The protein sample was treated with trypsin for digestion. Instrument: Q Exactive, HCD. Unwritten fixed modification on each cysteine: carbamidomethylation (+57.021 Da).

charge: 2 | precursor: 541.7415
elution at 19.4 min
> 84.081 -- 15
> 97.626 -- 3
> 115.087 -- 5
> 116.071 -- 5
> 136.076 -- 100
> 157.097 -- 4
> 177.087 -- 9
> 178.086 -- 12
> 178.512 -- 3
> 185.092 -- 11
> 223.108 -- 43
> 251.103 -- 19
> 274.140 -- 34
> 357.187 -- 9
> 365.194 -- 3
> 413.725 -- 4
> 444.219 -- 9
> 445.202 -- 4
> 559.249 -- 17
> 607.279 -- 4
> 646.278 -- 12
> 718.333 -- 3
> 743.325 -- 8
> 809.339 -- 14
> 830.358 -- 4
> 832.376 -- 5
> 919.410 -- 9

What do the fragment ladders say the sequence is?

Precursor m/z 541.7415, charge 2+, neutral mass 1081.468 Da.

y ions, from the C-terminus, starting at water plus a proton (19.018):
y2 177.087: +158.069 = a gap that could be A + S, or G + T
y3 274.140: +97.053 = P
y 718.333: +444.193 = a gap (residues unknown)
y 832.376: +114.043 = perhaps N, or G + G
y 919.410: +87.034 = S
From the last y ion to the whole peptide (MH+): 163.07 = Y

Beginning at a proton (1.007), read the b ions from the N-terminus:
b2 251.103: +250.096 = a gap that could be S + Y
b 607.279: +356.176 = a gap (residues unknown)
b 809.339: +202.060 = a gap that could be A + M, or D + S
Last b ion to whole peptide (MH+, less water): 255.13 = a gap (residues unknown)

The complement of y 718.333 lies 242.13 from b 607.279: a gap that could be E + L/I, or K + N

These steps get as far as YS[114.043][242.13][202.060]P[158.069], leaving the gaps open.

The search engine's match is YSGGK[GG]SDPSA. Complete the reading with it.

114.043: GG, 114.043 by calculation
242.13: K[GG], 242.138 by calculation
202.060: SD, 202.059 by calculation
158.069: SA, 158.069 by calculation
The whole peptide comes to 1081.468 Da, against 1081.468 measured.

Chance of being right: 99%
Peak assignments:
ion	m/z
Y immonium	136.076
a2+	223.108
y3+	274.140
b2+	251.103
b7+	809.339
int(PS)	185.092
y9+	919.410
int(GGK[GG])	357.187
int(SGGK[GG])	444.219
y2+	177.087
y8+	832.376
int(PS-CO)	157.097
int(K[GG]SD)	445.202
b5+	607.279
y6+	718.333